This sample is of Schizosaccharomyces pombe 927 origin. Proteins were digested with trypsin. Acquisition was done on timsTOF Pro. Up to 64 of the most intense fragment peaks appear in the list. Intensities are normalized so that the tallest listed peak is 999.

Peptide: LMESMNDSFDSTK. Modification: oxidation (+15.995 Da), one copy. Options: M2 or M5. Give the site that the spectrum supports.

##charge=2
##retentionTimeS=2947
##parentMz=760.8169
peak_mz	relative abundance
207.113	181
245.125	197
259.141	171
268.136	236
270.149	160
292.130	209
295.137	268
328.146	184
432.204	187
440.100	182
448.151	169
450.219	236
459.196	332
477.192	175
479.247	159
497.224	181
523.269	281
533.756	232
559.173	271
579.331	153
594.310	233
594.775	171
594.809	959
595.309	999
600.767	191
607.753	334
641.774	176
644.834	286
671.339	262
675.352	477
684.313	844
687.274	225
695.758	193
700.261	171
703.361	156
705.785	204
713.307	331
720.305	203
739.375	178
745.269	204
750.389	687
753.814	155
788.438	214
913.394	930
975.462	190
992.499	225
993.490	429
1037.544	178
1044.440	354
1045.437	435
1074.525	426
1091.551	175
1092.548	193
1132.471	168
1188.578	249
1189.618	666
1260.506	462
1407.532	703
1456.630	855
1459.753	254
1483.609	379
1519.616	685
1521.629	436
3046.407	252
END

On the basis of b4 at 477.192, y9 at 1044.440 and y11 at 1260.506, the site that fits is M2, not M5. The site of modification is M2; the peptide is LM(+15.99)ESMNDSFDSTK.

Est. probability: 0.99
Peaks accounted for:
913.394: y8
684.313: y6
1407.532: y12
1260.506: y11
1045.437: y9 isotope
1044.440: y9
459.196: b4-H2O
450.219: y4
695.758: y12-NH3^2+
432.204: y4-H2O
477.192: b4
448.151: int SMND